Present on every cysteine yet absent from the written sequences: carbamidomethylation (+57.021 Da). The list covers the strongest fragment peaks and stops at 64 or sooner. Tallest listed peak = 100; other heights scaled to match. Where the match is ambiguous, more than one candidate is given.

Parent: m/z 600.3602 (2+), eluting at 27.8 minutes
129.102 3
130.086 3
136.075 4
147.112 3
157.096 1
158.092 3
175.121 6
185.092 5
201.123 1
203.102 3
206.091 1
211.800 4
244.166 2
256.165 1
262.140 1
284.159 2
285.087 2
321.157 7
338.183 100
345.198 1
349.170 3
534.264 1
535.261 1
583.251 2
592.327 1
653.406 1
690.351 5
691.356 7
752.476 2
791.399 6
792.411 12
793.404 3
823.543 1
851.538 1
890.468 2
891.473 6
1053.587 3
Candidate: RVLQGVVVSDK
Confidence: fairly confident
Next best: none in contention
Modifications: none
Calculated monoisotopic mass: 1198.7034 Da
Error: +2.1 ppm
Matched intensity: 11%
Bond coverage: 5 of 10
From protein: Small ribosomal subunit protein uS17 (rpsQ, Q57CR7)
Observed mass: 1198.706 Da
Fragment ions: 130.086 [y1-NH3]; 349.170 [y3]; 1053.587 [b10]; 147.112 [y1]; 129.102 [y1-H2O]; 752.476 [b7]; 823.543 [a8]; 653.406 [b6]; 851.538 [b8]; 262.140 [y2]

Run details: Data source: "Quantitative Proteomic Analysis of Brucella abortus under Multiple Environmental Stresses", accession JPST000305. The biological source of the sample is Brucella abortus. The sample: strain: 104-M; material: cells. Proteolysis: trypsin. The instrument used was Q Exactive.